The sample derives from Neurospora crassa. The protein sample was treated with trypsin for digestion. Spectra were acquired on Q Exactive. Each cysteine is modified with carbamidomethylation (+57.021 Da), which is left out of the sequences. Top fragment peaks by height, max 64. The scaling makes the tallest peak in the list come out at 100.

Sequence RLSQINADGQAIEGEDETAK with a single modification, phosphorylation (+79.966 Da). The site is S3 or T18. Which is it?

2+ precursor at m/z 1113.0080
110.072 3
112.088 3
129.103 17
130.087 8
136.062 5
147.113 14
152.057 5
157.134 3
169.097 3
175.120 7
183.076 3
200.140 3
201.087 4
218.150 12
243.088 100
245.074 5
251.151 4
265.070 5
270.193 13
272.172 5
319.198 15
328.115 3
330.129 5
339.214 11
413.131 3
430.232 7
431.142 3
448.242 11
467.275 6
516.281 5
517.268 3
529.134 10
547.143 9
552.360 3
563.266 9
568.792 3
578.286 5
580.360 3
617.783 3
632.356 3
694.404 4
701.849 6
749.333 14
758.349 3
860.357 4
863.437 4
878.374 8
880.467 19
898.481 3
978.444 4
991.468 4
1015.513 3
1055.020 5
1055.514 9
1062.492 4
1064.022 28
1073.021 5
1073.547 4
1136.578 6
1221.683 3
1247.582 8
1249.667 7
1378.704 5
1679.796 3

Site assignment: S3 (RLS(+79.97)QINADGQAIEGEDETAK). The site that agrees with y3 at 319.198, y4 at 448.242 and y7 at 749.333 is S3 and not T18.

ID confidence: secure
Fragment annotation: 112.088 (imm. R-NH3), 129.103 (y1-H2O), 130.087 (y1-NH3), 147.113 (y1), 200.140 (y2-H2O), 218.150 (y2), 270.193 (b2), 319.198 (y3), 339.214 (b3-H3PO4), 430.232 (y4-H2O), 431.142 (EGED internal), 448.242 (y4), 467.275 (b4-H3PO4), 563.266 (y5), 568.792 (b11-H3PO4^2), 580.360 (b5-H3PO4), 617.783 (b11^2), 694.404 (b6-H3PO4), 749.333 (y7), 758.349 (b14-H2O^2), 860.357 (y8-H2O), 878.374 (y8), 880.467 (b8-H3PO4), 978.444 (b8), 991.468 (y9), 1062.492 (y10), 1064.022 (p-H3PO4^2), 1136.578 (b11-H3PO4), 1247.582 (y12), 1249.667 (b12-H3PO4), 1378.704 (b13-H3PO4), 1679.796 (b16-H3PO4)